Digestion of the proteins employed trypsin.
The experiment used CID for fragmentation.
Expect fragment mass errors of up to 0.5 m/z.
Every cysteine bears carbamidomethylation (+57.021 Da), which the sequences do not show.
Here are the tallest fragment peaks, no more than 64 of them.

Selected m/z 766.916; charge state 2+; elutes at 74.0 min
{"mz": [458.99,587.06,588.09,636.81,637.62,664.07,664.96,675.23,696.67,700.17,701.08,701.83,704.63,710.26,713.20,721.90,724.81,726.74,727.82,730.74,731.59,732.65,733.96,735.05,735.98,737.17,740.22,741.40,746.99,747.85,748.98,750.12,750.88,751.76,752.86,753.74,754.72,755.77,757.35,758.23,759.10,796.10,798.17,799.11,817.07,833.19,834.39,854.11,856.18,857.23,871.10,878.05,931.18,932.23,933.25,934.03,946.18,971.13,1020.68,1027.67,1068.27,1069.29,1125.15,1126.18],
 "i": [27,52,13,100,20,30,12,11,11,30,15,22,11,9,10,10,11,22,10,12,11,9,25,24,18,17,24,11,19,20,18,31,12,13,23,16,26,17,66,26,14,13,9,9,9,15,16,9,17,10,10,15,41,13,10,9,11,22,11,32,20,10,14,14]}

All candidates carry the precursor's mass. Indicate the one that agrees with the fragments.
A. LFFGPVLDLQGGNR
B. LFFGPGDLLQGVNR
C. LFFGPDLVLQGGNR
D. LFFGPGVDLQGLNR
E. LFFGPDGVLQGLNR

E
Matched b and y fragment ions: 6 for A, 7 for B, 6 for C, 10 for D and 13 for E.

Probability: 0.99
Fragment assignments:
| m/z | ion |
|---|---|
| 458.99 | y4 |
| 587.06 | y5 |
| 588.09 | y5 M+1 |
| 636.81 | y12++ |
| 700.17 | y6 |
| 701.08 | y6 M+1 |
| 710.26 | y13++ |
| 833.19 | b8 |
| 856.18 | y8 |
| 857.23 | y8 M+1 |
| 946.18 | b9 |
| 1068.27 | y10 |
| 1069.29 | y10 M+1 |